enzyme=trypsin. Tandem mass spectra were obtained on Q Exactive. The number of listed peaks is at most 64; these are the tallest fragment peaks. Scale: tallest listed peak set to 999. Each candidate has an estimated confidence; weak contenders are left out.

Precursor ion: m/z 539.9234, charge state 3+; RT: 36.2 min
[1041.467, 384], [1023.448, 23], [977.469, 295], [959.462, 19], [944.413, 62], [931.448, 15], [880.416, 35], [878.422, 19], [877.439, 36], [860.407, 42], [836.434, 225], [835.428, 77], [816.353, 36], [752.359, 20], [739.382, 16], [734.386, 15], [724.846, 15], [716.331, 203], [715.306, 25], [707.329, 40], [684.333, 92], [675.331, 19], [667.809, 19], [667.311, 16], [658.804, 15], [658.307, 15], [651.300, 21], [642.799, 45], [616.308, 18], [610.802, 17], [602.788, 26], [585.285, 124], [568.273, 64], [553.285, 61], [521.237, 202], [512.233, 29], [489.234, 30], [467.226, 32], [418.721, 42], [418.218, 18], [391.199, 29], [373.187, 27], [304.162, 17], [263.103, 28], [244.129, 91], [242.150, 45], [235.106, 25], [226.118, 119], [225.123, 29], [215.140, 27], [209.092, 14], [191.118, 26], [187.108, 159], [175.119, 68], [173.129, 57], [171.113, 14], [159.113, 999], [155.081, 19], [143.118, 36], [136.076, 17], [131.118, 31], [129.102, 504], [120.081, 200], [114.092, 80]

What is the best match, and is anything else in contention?
SVFDKPGATM[+15.9949]TYER (prob. 0.99)

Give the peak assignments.
mz,ion
175.119,y1
304.162,y2
467.226,y3
568.273,y4
715.306,y5
816.353,y6
944.413,y8
1041.467,y9
521.237,y9^2
585.285,y10^2
642.799,y11^2
716.331,y12^2
187.108,b2
752.359,y6-CH4SO
880.416,y8-CH4SO
977.469,y9-CH4SO
1023.448,y9-H2O
489.234,y9-CH4SO^2
512.233,y9-H2O^2
553.285,y10-CH4SO^2
610.802,y11-CH4SO^2
684.333,y12-CH4SO^2
707.329,y12-H2O^2
159.113,a2
155.081,int(PG)
226.118,int(PGA)
235.106,int(FD-CO)
244.129,int(DK)
263.103,int(FD)
391.199,int(FDK)
120.081,immonium F
136.076,immonium Y

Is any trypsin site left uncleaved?
Zero missed sites.

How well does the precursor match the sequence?
The calculated m/z equals 539.9241; accordingly, the error equals -1.3 ppm.

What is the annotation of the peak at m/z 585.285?
Assignment for m/z 585.285: y10^2, i.e. the last 10 residues (KPGATMTYER), charge 2+.

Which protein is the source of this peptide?
Methanobactin biosynthesis cassette protein MbnB (mbnB, A0ABX6EJ55, Methylocystis rosea), residues 228 to 241.